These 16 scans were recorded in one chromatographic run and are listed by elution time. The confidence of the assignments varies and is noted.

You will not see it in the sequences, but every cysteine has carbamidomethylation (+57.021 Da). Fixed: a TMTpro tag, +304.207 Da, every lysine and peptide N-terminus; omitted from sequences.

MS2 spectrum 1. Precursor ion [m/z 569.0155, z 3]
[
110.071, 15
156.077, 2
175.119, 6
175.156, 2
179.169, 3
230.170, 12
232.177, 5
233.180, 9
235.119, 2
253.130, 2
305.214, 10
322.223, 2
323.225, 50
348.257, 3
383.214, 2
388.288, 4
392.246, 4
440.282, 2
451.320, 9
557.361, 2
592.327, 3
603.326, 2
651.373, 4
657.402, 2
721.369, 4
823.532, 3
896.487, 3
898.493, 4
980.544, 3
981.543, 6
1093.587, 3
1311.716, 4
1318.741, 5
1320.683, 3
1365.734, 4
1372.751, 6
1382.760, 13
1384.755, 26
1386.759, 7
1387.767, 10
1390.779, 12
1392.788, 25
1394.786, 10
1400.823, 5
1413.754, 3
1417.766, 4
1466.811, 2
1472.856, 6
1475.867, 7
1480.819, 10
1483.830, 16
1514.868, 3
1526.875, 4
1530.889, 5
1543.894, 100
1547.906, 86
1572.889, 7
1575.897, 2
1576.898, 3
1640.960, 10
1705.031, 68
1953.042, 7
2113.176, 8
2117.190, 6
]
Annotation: 305.214 = cleaved tag | 392.246 = b1 | 451.320 = y1 | 557.361 = y4 2+ | 592.327 = b3 | 657.402 = y6 2+ | 721.369 = b4 | 1705.031 = p
Leading candidate: SAEETKK
Conf.: fairly confident, 90%
PTMs: only the fixed ones | Formula: C56[13C]21H132N12[15N]6O23 | Share of listed intensity explained: 15%

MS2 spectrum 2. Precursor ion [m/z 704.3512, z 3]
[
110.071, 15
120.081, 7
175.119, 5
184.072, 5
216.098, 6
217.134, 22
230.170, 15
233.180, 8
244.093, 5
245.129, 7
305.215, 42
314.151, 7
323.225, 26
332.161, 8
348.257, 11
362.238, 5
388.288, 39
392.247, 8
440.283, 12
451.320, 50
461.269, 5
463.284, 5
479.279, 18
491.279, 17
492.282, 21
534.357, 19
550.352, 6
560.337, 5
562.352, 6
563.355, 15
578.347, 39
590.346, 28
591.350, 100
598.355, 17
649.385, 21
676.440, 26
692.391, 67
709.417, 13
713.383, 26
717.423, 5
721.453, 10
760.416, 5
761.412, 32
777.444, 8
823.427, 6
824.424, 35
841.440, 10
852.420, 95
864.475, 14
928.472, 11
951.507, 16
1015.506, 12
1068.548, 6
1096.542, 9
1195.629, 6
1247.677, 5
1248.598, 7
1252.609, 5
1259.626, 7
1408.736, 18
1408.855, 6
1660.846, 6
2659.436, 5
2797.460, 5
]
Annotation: 120.081 = imm. F | 305.215 = cleaved tag | 314.151 = internal-PFS-H2O | 332.161 = internal-PFS | 392.247 = b1 | 451.320 = y1 | 461.269 = b2-H2O | 479.279 = b2 | 534.357 = y2-CH4SO | 550.352 = a3 | 560.337 = b3-H2O | 578.347 = b3 | 598.355 = y2 | 649.385 = y3-CH4SO | 692.391 = b4 | 713.383 = y3 | 777.444 = y4-CH4SO | 823.427 = y4-H2O | 824.424 = a5 | 841.440 = y4 | 852.420 = b5 | 864.475 = y5-CH4SO | 928.472 = y5 | 951.507 = y6-CH4SO | 1015.506 = y6 | 1068.548 = a7 | 1096.542 = b7 | 1195.629 = y8-CH4SO | 1259.626 = y8
Leading candidate: SSVNCPFSSQDM[Oxidation]K
Conf.: confident, 99%
PTMs: oxidation on M12 | Formula: C76[13C]14H145N19[15N]4O30S2 | Share of listed intensity explained: 53%

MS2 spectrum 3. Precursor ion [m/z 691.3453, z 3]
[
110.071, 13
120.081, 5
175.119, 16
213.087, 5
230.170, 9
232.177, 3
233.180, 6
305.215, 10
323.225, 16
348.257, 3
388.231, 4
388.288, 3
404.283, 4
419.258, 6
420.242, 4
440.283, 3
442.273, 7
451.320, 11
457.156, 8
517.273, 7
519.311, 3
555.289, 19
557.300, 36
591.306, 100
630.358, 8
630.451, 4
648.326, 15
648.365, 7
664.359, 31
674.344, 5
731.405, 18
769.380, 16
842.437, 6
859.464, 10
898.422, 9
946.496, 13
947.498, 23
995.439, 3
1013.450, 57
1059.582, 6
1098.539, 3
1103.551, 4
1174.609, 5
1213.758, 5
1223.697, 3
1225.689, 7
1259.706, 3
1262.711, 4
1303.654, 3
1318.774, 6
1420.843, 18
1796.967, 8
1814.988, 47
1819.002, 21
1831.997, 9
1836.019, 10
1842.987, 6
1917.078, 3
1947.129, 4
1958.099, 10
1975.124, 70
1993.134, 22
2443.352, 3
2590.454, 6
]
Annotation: 110.071 = imm. H | 175.119 = y1 | 305.215 = cleaved tag | 388.231 = y3 | 442.273 = b1 | 457.156 = internal-DPDE | 517.273 = y4 | 557.300 = b2 | 630.358 = y5 | 731.405 = y6 | 769.380 = b4 | 842.437 = y7-NH3 | 859.464 = y7 | 898.422 = b5 | 946.496 = y8 | 995.439 = b6-H2O | 1013.450 = b6 | 1059.582 = y9 | 1174.609 = y10 | 1303.654 = y11
Leading candidate: HDPDEDISQTIENVR
Conf.: confident, 99%
PTMs: only the fixed ones | Formula: C80[13C]7H139N23[15N]2O33 | Share of listed intensity explained: 32%

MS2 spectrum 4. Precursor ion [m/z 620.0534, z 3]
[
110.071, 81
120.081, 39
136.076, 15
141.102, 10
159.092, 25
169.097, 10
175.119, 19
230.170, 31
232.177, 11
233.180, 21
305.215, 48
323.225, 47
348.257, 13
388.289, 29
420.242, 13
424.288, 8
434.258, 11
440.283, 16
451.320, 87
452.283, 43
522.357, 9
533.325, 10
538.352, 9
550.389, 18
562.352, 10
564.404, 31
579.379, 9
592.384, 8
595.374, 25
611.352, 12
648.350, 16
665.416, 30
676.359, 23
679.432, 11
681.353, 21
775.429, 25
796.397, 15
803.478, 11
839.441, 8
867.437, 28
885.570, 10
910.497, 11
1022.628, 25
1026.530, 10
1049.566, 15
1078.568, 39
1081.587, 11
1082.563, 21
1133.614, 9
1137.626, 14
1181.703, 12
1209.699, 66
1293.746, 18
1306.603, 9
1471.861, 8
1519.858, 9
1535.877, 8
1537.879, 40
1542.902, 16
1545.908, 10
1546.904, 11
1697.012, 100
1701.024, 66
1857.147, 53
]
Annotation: 305.215 = cleaved tag | 420.242 = b1 | 451.320 = y1 | 533.325 = b2 | 564.404 = y2 | 679.432 = y3
Leading candidate: DLVKDDIK
Conf.: fairly confident, 90%
PTMs: only the fixed ones | Formula: C65[13C]21H147N13[15N]6O24 | Share of listed intensity explained: 13%

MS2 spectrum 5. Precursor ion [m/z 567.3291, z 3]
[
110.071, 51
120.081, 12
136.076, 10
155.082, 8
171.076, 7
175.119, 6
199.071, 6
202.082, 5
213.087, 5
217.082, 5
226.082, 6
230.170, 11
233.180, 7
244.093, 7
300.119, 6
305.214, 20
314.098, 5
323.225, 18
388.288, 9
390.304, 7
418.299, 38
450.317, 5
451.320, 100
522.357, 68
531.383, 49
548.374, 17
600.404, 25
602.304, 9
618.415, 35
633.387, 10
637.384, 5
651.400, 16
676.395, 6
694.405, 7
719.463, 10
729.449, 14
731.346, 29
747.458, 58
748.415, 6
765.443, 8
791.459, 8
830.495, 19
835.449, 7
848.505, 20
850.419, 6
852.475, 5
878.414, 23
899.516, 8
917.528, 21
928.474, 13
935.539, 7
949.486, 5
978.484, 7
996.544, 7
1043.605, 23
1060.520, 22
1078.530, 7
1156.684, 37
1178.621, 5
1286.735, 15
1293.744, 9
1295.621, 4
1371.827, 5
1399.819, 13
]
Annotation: 199.071 = internal-SE-H2O | 202.082 = internal-SN | 217.082 = internal-SE | 226.082 = internal-NE-H2O | 244.093 = internal-NE | 305.214 = cleaved tag | 390.304 = a1 | 418.299 = b1 | 451.320 = y1 | 522.357 = y2 | 531.383 = b2 | 600.404 = b3-H2O | 618.415 = b3 | 633.387 = y3-H2O | 651.400 = y3 | 719.463 = a4 | 729.449 = b4-H2O | 747.458 = b4 | 748.415 = y4-NH3 | 765.443 = y4 | 830.495 = b5-H2O | 835.449 = y5-NH3 | 848.505 = b5 | 852.475 = y5 | 917.528 = b6-H2O | 935.539 = b6 | 1178.621 = b8
Leading candidate: LLSETSNEAK
Conf.: confident, 99%
PTMs: only the fixed ones | Formula: C61[13C]14H128N14[15N]4O25 | Share of listed intensity explained: 57%

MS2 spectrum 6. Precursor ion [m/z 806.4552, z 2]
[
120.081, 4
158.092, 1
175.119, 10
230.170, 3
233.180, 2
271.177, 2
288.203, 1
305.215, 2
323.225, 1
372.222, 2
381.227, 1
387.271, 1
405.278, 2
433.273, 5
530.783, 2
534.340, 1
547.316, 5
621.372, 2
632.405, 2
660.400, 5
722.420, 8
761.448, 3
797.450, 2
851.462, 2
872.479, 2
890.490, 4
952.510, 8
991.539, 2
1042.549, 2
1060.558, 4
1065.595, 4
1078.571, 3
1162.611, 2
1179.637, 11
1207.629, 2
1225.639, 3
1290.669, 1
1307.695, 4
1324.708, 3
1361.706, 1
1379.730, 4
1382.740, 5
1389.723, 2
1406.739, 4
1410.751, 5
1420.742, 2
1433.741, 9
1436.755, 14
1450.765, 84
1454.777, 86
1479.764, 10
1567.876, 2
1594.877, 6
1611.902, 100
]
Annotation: 120.081 = imm. F | 158.092 = y1-NH3 | 175.119 = y1 | 271.177 = y2-NH3 | 288.203 = y2 | 305.215 = cleaved tag | 387.271 = y3 | 405.278 = a1 | 433.273 = b1 | 534.340 = y4 | 547.316 = b2 | 621.372 = y5 | 632.405 = a3 | 660.400 = b3 | 722.420 = y6 | 761.448 = b4 | 797.450 = p-H2O 2+ | 851.462 = y7 | 872.479 = b5-H2O | 890.490 = b5 | 952.510 = y8 | 991.539 = b6 | 1060.558 = b7-H2O | 1065.595 = y9 | 1078.571 = b7 | 1162.611 = y10-NH3 | 1179.637 = y10 | 1207.629 = b8-H2O | 1225.639 = b8 | 1324.708 = b9 | 1611.902 = p
Leading candidate: QNITETSFVLR
Conf.: confident, 99%
PTMs: only the fixed ones | Formula: C65[13C]7H119N17[15N]2O22 | Share of listed intensity explained: 45%

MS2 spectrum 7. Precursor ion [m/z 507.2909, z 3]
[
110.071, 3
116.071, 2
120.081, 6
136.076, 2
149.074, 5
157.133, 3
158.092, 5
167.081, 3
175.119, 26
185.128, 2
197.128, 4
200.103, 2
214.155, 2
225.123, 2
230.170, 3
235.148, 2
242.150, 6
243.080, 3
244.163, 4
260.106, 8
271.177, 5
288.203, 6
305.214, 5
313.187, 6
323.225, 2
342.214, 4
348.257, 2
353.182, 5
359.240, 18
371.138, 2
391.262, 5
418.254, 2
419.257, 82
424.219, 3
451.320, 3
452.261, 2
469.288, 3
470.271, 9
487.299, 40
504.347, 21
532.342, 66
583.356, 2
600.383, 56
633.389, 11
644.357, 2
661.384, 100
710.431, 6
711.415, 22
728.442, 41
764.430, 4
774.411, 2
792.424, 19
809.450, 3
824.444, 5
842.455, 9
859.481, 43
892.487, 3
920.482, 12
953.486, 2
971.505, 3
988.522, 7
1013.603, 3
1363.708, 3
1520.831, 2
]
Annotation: 157.133 = internal-AI-CO | 158.092 = y1-NH3 | 175.119 = y1 | 185.128 = internal-AI | 200.103 = internal-QA | 214.155 = internal-QL-CO | 242.150 = internal-QL | 260.106 = internal-MQ | 271.177 = y2-NH3 | 288.203 = y2 | 305.214 = cleaved tag | 313.187 = internal-LQA | 342.214 = y3-NH3 | 359.240 = y3 | 391.262 = a1 | 419.257 = b1 | 469.288 = y4-H2O | 470.271 = y4-NH3 | 487.299 = y4 | 504.347 = a2 | 532.342 = b2 | 583.356 = y5-NH3 | 600.383 = y5 | 633.389 = a3 | 644.357 = b3-NH3 | 661.384 = b3 | 711.415 = y6-NH3 | 728.442 = y6 | 764.430 = a4 | 774.411 = b4-H2O | 792.424 = b4 | 842.455 = y7-NH3 | 859.481 = y7 | 892.487 = a5 | 920.482 = b5 | 971.505 = y8-NH3 | 988.522 = y8
Leading candidate: NIEMQLQAIR
Conf.: confident, 99%
PTMs: only the fixed ones | Formula: C59[13C]7H115N17[15N]2O19S | Share of listed intensity explained: 89%

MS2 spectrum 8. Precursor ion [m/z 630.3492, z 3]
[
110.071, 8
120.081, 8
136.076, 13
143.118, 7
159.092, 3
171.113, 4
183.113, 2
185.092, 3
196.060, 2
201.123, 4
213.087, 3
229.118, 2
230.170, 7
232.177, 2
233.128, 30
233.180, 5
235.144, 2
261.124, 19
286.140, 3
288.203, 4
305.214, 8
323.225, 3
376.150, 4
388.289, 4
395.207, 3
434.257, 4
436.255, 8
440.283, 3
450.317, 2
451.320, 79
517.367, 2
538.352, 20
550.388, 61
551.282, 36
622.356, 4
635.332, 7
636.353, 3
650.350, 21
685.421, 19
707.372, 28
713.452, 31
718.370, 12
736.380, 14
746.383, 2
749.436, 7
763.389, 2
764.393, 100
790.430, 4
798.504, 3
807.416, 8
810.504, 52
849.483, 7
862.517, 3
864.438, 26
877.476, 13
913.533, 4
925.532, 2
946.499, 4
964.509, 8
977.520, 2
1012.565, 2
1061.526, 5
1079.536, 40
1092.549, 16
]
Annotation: 136.076 = imm. Y | 143.118 = internal-GL-CO | 171.113 = internal-GL | 183.113 = internal-LS-H2O | 185.092 = internal-DP-CO | 201.123 = internal-LS | 213.087 = internal-DP | 233.128 = internal-PY-CO | 261.124 = internal-PY | 305.214 = cleaved tag | 376.150 = internal-DPY | 436.255 = b1 | 451.320 = y1 | 550.388 = y2 | 551.282 = b2 | 622.356 = a3 | 650.350 = b3 | 707.372 = b4 | 713.452 = y3 | 746.383 = b5-H2O | 764.393 = b5 | 810.504 = y4 | 849.483 = a6 | 877.476 = b6 | 925.532 = y5 | 946.499 = b7-H2O | 964.509 = b7 | 1012.565 = y6 | 1061.526 = b8-H2O | 1079.536 = b8
Leading candidate: MDVGGLSDPYVK
Conf.: confident, 99%
PTMs: only the fixed ones | Formula: C72[13C]14H139N15[15N]4O25S | Share of listed intensity explained: 74%

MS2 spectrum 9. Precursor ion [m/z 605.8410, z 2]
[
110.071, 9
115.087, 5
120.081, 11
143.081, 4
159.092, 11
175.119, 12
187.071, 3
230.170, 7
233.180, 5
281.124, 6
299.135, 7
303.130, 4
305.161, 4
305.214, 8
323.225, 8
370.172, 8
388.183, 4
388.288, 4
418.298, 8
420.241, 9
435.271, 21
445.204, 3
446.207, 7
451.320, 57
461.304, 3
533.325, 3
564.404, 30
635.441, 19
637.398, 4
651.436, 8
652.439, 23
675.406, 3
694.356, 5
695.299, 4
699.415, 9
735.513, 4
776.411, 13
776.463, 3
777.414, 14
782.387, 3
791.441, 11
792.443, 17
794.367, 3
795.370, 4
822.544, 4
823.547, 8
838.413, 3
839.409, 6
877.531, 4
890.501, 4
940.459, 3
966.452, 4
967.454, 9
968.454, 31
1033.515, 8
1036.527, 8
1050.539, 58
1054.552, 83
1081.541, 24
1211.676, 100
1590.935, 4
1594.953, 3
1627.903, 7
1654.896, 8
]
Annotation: 120.081 = imm. F | 175.119 = y1 | 305.161 = y2-NH3 | 305.214 = cleaved tag | 420.241 = b1 | 435.271 = y3 | 533.325 = b2 | 776.411 = b4 | 791.441 = y6
Leading candidate: DLQDIFR
Conf.: tentative, 45%
Not ruled out: DLQDLFR [tentative, 45%]
Leucine and isoleucine cannot be told apart here.

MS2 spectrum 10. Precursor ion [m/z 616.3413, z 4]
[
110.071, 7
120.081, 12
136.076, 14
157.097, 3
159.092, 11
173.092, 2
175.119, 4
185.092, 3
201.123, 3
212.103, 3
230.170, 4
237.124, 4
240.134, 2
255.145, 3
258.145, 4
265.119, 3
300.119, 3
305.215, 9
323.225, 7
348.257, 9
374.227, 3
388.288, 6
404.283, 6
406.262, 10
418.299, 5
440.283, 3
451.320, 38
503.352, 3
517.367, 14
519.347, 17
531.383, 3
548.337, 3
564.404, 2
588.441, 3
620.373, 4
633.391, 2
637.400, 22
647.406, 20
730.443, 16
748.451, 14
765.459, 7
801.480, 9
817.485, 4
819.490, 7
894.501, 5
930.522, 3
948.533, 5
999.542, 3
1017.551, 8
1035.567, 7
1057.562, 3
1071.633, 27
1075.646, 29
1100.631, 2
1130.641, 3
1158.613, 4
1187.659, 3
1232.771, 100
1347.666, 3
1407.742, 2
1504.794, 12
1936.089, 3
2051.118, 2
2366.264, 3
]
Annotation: 136.076 = imm. Y | 157.097 = internal-GV | 159.092 = imm. W | 173.092 = internal-TA | 201.123 = internal-SL | 237.124 = internal-TY-CO | 240.134 = internal-SLG-H2O | 258.145 = internal-SLG | 265.119 = internal-TY | 305.215 = cleaved tag | 406.262 = b1 | 451.320 = y1 | 519.347 = b2 | 620.373 = y2-NH3 | 637.400 = y2 | 647.406 = b3 | 730.443 = b4-H2O | 748.451 = b4 | 765.459 = y3 | 801.480 = b5-H2O | 819.490 = b5 | 894.501 = y4 | 930.522 = b6-H2O | 948.533 = b6 | 1017.551 = b7-H2O | 1035.567 = b7 | 1057.562 = y5 | 1130.641 = b8-H2O | 1158.613 = y6 | 1187.659 = b9-H2O
Leading candidate: TIQTAESLGVTYEQWK
Conf.: confident, 99%
PTMs: only the fixed ones | Formula: C99[13C]14H178N22[15N]4O34 | Share of listed intensity explained: 47%

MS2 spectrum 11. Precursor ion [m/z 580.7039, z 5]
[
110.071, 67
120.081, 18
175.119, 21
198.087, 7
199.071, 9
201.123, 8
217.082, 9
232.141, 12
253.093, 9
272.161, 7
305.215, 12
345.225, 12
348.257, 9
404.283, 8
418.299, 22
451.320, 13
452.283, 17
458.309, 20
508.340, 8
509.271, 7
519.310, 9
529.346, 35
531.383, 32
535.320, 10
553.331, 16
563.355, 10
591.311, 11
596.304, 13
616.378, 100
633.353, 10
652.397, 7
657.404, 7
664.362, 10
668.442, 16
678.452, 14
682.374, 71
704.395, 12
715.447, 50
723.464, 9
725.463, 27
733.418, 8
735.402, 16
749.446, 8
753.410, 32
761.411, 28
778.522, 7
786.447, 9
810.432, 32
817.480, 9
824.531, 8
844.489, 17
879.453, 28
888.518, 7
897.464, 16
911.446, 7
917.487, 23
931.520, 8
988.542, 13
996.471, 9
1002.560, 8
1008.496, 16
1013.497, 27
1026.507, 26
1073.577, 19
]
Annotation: 110.071 = imm. H | 175.119 = y1 | 305.215 = cleaved tag | 509.271 = b2 | 591.311 = y5 | 596.304 = b3 | 704.395 = y6 | 817.480 = y7 | 888.518 = y8 | 911.446 = b6 | 1002.560 = y9
Leading candidate: GM[Oxidation]SISDLAGTLSTDDLNALIAHAHR
Conf.: fairly confident, 90%
PTMs: oxidation on M2 | Formula: C116[13C]7H204N34[15N]2O42S | Share of listed intensity explained: 15%

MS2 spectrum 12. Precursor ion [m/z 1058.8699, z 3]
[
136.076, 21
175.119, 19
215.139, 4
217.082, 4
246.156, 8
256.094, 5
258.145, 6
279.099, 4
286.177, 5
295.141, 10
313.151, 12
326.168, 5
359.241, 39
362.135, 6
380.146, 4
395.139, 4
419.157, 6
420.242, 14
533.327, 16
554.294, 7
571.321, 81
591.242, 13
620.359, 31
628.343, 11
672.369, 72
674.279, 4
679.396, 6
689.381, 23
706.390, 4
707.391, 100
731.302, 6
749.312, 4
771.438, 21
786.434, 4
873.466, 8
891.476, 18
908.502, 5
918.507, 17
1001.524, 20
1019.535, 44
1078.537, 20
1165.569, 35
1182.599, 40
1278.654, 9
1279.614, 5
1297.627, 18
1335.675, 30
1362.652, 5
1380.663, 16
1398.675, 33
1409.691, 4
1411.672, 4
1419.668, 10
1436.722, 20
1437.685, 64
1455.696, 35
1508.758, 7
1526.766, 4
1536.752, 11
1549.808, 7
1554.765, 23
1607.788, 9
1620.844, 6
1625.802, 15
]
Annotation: 136.076 = imm. Y | 175.119 = y1 | 215.139 = internal-LT | 217.082 = internal-DT | 246.156 = y2 | 258.145 = internal-TGV | 279.099 = internal-YD | 286.177 = internal-ALT | 295.141 = internal-PSQ-H2O | 313.151 = internal-PSQ | 359.241 = y3 | 362.135 = internal-YDT-H2O | 380.146 = internal-YDT | 395.139 = internal-SCF | 420.242 = b1 | 533.327 = b2 | 554.294 = y5-NH3 | 571.321 = y5 | 591.242 = internal-PSQYD | 620.359 = b3 | 672.369 = y6 | 679.396 = a4 | 689.381 = b4-H2O | 707.391 = b4 | 771.438 = y7 | 786.434 = b5-H2O | 873.466 = b6-H2O | 891.476 = b6 | 918.507 = y8 | 1001.524 = b7-H2O | 1019.535 = b7 | 1078.537 = y9 | 1165.569 = y10 | 1182.599 = b8 | 1278.654 = y11 | 1279.614 = b9-H2O | 1297.627 = b9 | 1335.675 = y12 | 1380.663 = b10-H2O | 1398.675 = b10 | 1436.722 = y13 | 1437.685 = b11-H2O | 1455.696 = b11 | 1526.766 = a12 | 1536.752 = b12-H2O | 1549.808 = y14 | 1554.765 = b12 | 1607.788 = b13-H2O | 1620.844 = y15 | 1625.802 = b13
Leading candidate: DLSSPSQYDTGVALTGLSCFVTPDLAR
Conf.: confident, 99%
PTMs: only the fixed ones | Formula: C132[13C]7H221N33[15N]2O47S | Share of listed intensity explained: 93%

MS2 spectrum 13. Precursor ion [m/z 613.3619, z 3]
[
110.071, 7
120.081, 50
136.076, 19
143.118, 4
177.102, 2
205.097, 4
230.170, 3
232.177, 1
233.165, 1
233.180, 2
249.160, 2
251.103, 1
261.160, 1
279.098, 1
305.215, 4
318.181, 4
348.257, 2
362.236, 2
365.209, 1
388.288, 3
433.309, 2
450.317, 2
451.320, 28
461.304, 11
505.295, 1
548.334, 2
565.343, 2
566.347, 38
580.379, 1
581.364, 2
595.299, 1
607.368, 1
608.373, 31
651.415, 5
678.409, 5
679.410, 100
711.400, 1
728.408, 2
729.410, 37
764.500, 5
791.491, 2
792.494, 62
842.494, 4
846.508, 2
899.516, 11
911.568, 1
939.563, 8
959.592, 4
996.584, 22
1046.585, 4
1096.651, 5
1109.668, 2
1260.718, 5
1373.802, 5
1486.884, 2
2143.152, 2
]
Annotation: 120.081 = imm. F | 136.076 = imm. Y | 177.102 = internal-FG-CO | 205.097 = internal-FG | 233.165 = internal-IF-CO | 251.103 = internal-YD-CO | 261.160 = internal-IF | 279.098 = internal-YD | 305.215 = cleaved tag | 318.181 = internal-VFA | 362.236 = b1 | 365.209 = y3 2+ | 433.309 = a2 | 451.320 = y1 | 461.304 = b2 | 548.334 = y2-H2O | 566.347 = y2 | 580.379 = a3 | 608.373 = b3 | 651.415 = a4 | 679.410 = b4 | 711.400 = y3-H2O | 729.410 = y3 | 764.500 = a5 | 792.494 = b5 | 842.494 = y4 | 899.516 = y5 | 911.568 = a6 | 939.563 = b6 | 996.584 = b7 | 1046.585 = y6 | 1109.668 = b8
Leading candidate: GVFAIFGLYDK
Conf.: confident, 99%
PTMs: only the fixed ones | Formula: C77[13C]14H138N14[15N]4O21 | Share of listed intensity explained: 87%

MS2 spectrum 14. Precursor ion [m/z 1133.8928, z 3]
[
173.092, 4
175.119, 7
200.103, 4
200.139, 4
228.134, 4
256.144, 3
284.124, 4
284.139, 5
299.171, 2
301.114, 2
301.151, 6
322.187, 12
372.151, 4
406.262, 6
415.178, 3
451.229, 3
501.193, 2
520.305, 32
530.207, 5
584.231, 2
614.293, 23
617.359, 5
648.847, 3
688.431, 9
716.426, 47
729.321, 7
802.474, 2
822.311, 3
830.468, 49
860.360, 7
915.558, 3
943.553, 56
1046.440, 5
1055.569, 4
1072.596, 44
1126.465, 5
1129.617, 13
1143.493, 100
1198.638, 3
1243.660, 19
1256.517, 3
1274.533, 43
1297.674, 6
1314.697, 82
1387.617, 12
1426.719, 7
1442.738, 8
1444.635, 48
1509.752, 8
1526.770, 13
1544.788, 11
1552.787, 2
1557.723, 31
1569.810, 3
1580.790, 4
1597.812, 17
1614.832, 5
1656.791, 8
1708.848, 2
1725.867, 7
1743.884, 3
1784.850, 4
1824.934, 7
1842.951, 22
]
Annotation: 173.092 = internal-TA | 175.119 = y1 | 200.103 = internal-AQ | 200.139 = internal-NI-CO | 228.134 = internal-NI | 256.144 = internal-PW-CO | 284.139 = internal-PW | 299.171 = internal-AQV | 301.114 = internal-EGN | 301.151 = internal-TAQ | 322.187 = y2 | 372.151 = internal-EGNA | 406.262 = b1 | 415.178 = internal-MPW | 451.229 = y3 | 520.305 = b2 | 530.207 = internal-PWMD | 614.293 = y4 | 617.359 = b3 | 688.431 = a4 | 716.426 = b4 | 729.321 = y5 | 802.474 = a5 | 822.311 = internal-PWMDYE | 830.468 = b5 | 860.360 = y6 | 915.558 = a6 | 943.553 = b6 | 1046.440 = y7 | 1055.569 = b7-NH3 | 1072.596 = b7 | 1126.465 = y8-NH3 | 1129.617 = b8 | 1143.493 = y8 | 1243.660 = b9 | 1256.517 = y9-H2O | 1274.533 = y9 | 1297.674 = b10-NH3 | 1314.697 = b10 | 1387.617 = y10 | 1426.719 = b11-NH3 | 1444.635 = y11 | 1526.770 = b12-H2O | 1544.788 = b12 | 1557.723 = y12 | 1597.812 = b13-H2O | 1656.791 = y13 | 1725.867 = b14-H2O | 1743.884 = b14 | 1784.850 = y14 | 1824.934 = b15-H2O | 1842.951 = b15
Leading candidate: TNPVNIEGNAETAQVLGLMPWMDYEFR
Conf.: confident, 99%
PTMs: only the fixed ones | Formula: C145[13C]7H232N36[15N]2O46S2 | Share of listed intensity explained: 95%

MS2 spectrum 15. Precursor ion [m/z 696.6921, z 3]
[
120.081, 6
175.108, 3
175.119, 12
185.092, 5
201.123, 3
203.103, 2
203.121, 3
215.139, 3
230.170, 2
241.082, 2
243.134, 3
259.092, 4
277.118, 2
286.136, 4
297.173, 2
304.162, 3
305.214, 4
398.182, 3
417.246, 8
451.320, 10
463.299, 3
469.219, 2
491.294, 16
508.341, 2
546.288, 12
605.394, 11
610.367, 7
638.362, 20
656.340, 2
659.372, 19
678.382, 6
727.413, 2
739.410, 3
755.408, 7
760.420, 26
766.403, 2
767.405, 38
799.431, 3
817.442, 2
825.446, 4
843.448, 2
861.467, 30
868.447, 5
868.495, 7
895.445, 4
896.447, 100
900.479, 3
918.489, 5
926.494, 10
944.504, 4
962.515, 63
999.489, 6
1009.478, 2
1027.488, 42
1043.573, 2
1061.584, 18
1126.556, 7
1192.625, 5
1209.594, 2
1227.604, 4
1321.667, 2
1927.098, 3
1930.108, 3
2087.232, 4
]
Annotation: 120.081 = imm. F | 175.108 = internal-TT-CO | 175.119 = y1 | 185.092 = internal-TT-H2O | 201.123 = internal-VT | 203.103 = internal-TT | 215.139 = internal-TL | 241.082 = internal-EE-H2O | 243.134 = internal-LE | 259.092 = internal-EE | 277.118 = internal-FE | 304.162 = y2 | 305.214 = cleaved tag | 417.246 = y3 | 463.299 = a1 | 491.294 = b1 | 546.288 = y4 | 610.367 = a2 | 638.362 = b2 | 659.372 = y5 | 739.410 = a3 | 760.420 = y6 | 767.405 = b3 | 861.467 = y7 | 868.447 = a4 | 896.447 = b4 | 944.504 = y8-H2O | 962.515 = y8 | 999.489 = a5 | 1009.478 = b5-H2O | 1027.488 = b5 | 1043.573 = y9-H2O | 1061.584 = y9 | 1126.556 = b6 | 1192.625 = y10 | 1209.594 = b7-H2O | 1227.604 = b7 | 1321.667 = y11
Leading candidate: WFEEMVTTTLELER
Conf.: confident, 99%
PTMs: only the fixed ones | Formula: C88[13C]7H147N19[15N]2O29S | Share of listed intensity explained: 82%
Probably mixed in: MYGVLPWNAFPGK [z=3] - 451.320 = y1 | 508.341 = y2 | 605.394 = y3 | 656.340 = b3 | 755.408 = b4 | 868.495 = b5

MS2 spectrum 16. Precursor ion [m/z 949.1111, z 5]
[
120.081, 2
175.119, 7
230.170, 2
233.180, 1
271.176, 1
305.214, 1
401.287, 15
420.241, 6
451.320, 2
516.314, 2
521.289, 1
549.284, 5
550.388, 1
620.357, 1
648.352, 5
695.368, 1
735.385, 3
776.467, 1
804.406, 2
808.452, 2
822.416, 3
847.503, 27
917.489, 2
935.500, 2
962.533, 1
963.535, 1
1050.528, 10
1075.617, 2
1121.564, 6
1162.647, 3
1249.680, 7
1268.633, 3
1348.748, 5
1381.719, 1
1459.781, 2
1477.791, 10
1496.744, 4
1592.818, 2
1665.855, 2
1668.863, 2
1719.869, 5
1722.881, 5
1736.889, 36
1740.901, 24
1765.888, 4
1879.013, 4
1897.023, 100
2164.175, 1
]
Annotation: 305.214 = cleaved tag | 451.320 = y1 | 550.388 = y2 | 2164.175 = b15
Leading candidate: ELSLAGNELKDEGAQLLCESLLEPGCQLESLWVK
Conf.: tentative, 60%

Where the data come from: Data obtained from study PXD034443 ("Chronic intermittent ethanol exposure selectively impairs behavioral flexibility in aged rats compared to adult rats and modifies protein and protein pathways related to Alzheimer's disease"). Material from Rattus norvegicus was analysed. The sample: material: hippocampus; time: aged (70 weeks old at start); tmt mix: ethanol gavage and water gavage rats; fraction: 3. enzyme=trypsin. These spectra were measured on Q Exactive HF.